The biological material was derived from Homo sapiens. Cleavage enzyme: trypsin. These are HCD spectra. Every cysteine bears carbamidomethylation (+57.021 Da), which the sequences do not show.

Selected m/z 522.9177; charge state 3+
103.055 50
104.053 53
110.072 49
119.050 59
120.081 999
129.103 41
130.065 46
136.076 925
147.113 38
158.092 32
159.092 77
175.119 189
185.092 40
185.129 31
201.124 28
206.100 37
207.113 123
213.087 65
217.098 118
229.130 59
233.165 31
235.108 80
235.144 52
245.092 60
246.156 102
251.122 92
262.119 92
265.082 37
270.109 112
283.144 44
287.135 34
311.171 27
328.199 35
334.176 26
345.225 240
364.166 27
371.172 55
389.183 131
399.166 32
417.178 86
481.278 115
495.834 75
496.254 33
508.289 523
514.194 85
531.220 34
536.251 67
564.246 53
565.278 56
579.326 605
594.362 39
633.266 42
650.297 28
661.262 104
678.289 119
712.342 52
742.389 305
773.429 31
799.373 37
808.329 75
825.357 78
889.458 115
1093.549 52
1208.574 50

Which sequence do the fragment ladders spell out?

The precursor at m/z 522.9177, charge 3+, has a neutral mass of 1565.731 Da.

y ions, from the C-terminus, starting at water plus a proton (19.018):
y1 175.119: +156.101 = R
y2 246.156: +71.037 = A
y3 345.225: +99.069 = V
y4 508.289: +163.064 = Y
y5 579.326: +71.037 = A
y6 742.389: +163.063 = Y
y7 889.458: +147.069 = F
y9 1093.549: +204.091 = a gap that fits F + G (order open)
y10 1208.574: +115.025 = D
From the last y ion up to MH+: 358.16 = a stretch that the mass alone does not identify

For the b series, read from the N-terminus and start from a proton (1.007):
b2 262.119: +261.112 = a gap that fits F + N (order open)
b? 531.220: +269.101 = a stretch that the mass alone does not identify
b? 678.289: +147.069 = F
b? 825.357: +147.068 = F

Between the cleavages of b 262.119 and y 1208.574, by the precursor mass: 97.05 = P
Between the cleavages of b 531.220 and y 1093.549, by the precursor mass: 57.02 = G

Sequence with mass gaps: [gap 261.112]PDGFFYAYVAR.

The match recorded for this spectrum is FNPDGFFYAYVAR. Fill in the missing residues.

261.112 Da is FN, whose residues add up to 261.111.
The peptide's calculated mass is 1565.730 Da.

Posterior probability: 0.99
Peak identities: 120.081: imm F | 136.076: imm Y | 579.326: y5 | 508.289: y4 | 742.389: y6 | 345.225: y3 | 175.119: y1 | 207.113: internal-YA-28 | 678.289: b6 | 889.458: y7 | 270.109: internal-PDG | 661.262: b6-17 | 246.156: y2 | 262.119: b2 | 417.178: internal-PDGF | 514.194: b5-17 | 235.108: internal-YA | 825.357: b7 | 808.329: b7-17 | 213.087: internal-PD | 245.092: b2-17 | 229.130: y2-17 | 564.246: internal-PDGFF | 1093.549: y9 | 1208.574: y10 | 185.092: internal-PD-28 | 328.199: y3-17 | 531.220: b5 | 158.092: y1-17 | 650.297: a6 | 334.176: internal-AYV